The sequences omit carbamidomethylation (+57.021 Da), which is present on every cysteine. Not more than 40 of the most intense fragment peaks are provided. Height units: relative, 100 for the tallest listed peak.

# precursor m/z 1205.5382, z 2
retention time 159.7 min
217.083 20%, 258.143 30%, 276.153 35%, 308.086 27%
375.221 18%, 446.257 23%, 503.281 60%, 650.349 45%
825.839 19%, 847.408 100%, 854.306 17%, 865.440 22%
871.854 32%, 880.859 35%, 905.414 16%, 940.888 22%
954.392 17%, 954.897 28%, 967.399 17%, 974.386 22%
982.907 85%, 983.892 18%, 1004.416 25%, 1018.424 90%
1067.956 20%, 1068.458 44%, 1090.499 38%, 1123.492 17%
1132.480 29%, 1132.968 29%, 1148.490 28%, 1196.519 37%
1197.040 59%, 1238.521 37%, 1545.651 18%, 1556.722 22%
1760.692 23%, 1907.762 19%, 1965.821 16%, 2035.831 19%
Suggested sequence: DDIEEDHLRDCFSQFGAVEK (prob. 99%)
Modified residues: only the fixed ones
Elemental formula: C102H152N28O38S
Error: +3.1 ppm
Intensity explained: 83%
Backbone bonds with an ion: 13 of 19
From protein: Zgc:77366 (hnrnpa0a, Q6NYB0)
Protein positions: 110-129
Species: Danio rerio
Measured neutral mass: 2409.062 Da
Stretches of unproven order: I3-D6, C11-F12, S13-Q14
Explained peaks:
| m/z | ion |
|---|---|
| 258.143 | y2-H2O |
| 276.153 | y2 |
| 375.221 | y3 |
| 446.257 | y4 |
| 503.281 | y5 |
| 650.349 | y6 |
| 847.408 | y14(2+) |
| 854.306 | b7 |
| 865.440 | y8 |
| 871.854 | b14-H2O(2+) |
| 880.859 | b14(2+) |
| 954.392 | b15(2+) |
| 954.897 | b15(2+) isotope |
| 967.399 | b8 |
| 974.386 | b16-NH3(2+) |
| 982.907 | b16(2+) |
| 1018.424 | b17(2+) |
| 1067.956 | b18(2+) |
| 1068.458 | b18(2+) isotope |
| 1090.499 | y18(2+) |
| 1123.492 | b9 |
| 1132.480 | b19(2+) |
| 1196.519 | precursor-H2O(2+) |
| 1197.040 | precursor-NH3(2+) |
| 1238.521 | b10 |
| 1545.651 | b12 |
| 1556.722 | y13 |
| 1760.692 | b14 |
| 1907.762 | b15 |
| 2035.831 | b17 |

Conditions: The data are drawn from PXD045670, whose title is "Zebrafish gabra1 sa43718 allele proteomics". organism=Danio rerio. Proteomics of whole brain homogenates from zebrafish larvae carrying the gabra1 sa43718 nonsense allele compared with wildtype siblings. Pools of nine brains per genotype with two biological replicates were analysed to find proteins with abnormal expression after loss of gabra1 function. Experimental condition: material: whole brain homogenate. Enzyme used for proteolysis: trypsin. What were the spectra measured on? Q Exactive.